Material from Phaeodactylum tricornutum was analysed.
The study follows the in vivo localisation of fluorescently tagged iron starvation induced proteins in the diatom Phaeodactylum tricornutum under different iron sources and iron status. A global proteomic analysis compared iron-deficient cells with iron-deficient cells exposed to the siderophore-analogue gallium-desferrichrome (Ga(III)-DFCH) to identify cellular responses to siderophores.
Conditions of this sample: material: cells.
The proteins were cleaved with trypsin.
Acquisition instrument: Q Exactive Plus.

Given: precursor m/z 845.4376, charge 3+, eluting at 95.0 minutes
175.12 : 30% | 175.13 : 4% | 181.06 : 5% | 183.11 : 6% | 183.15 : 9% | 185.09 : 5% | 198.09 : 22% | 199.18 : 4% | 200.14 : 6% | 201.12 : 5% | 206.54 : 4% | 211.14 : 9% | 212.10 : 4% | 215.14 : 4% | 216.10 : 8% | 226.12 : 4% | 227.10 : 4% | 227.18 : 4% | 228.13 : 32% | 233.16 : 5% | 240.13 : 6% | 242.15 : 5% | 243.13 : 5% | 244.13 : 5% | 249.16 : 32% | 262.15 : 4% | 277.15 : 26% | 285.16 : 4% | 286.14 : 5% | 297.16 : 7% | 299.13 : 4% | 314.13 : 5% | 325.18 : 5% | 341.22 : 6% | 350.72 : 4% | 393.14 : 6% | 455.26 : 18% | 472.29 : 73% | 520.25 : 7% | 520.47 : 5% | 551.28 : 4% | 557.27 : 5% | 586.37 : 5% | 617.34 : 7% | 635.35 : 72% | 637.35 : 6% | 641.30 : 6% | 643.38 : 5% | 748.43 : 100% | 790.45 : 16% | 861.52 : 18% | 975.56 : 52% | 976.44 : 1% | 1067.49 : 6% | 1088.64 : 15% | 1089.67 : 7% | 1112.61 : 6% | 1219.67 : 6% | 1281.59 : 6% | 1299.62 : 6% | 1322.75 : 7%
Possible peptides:
1. IYTSQNDYVQSFLNILYPLSR | 99%
Elemental formula: C117H176N28O35
Intensity explained: 72%
Backbone bonds with an ion: 10 of 20
From protein: 1,3-beta-glucan synthase (BGS1, B7FQP6)
Species: Phaeodactylum tricornutum
Fragment assignments:
175.12  y1 +R
262.15  y2 +S
472.29  y4 +PL
635.35  y5 +Y
748.43  y6 +L
861.52  y7 +I
975.56  y8 +N
1088.64  y9 +L
1322.75  y11 +SF
277.15  b2 +IY
455.26  y4-NH3
228.13  y4-NH3(2+)
617.34  y5-H2O
249.16  a2
183.11  int(LS-H2O)
183.15  int(PL-CO)
198.09  int(SQ-H2O)
201.12  int(LS)
211.14  int(PL)
216.10  int(SQ)
341.22  int(LNI)